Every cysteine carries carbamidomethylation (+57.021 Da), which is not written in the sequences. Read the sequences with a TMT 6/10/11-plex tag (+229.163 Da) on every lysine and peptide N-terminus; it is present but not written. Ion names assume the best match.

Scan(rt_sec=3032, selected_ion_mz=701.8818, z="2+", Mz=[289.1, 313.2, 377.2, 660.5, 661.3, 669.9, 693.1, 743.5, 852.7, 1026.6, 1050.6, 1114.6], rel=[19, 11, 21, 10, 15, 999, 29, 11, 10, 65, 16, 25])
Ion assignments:
* 1026.6 = y9
* 693.1 = precursor-H2O++
* 1114.6 = b8
* 377.2 = b1
* 289.1 = y2
Best candidate: M[Oxidation]PGELVLENR, probability 90%
Precursor error: +0.1 ppm; Matched intensity: 13%; Protein match: La-related protein 4 (LARP4, Q71RC2)

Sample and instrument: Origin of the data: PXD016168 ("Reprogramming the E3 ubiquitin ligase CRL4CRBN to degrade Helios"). In terms of species, the sample is from Homo sapiens. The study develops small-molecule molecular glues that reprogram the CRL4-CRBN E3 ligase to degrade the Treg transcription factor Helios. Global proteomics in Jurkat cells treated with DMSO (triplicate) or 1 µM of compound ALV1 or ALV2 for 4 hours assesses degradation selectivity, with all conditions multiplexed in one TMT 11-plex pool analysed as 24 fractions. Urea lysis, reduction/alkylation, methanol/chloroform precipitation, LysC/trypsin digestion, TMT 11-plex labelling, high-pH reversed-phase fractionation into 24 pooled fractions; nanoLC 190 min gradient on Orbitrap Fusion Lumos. Conditions of this sample: run type: fraction series; strain: Jurkat; material: cells; health: T-cell acute lymphoblastic leukemia cell line; time: 4 hours; tmt channels: vehicle (DMSO) x3, ALV1 1 µM, ALV2 1 µM; fraction: 6. Proteins were digested with trypsin. The instrument in this experiment was Orbitrap Fusion Lumos; ions were fragmented by CID. MS2 resolution: low (0.5 m/z tolerance).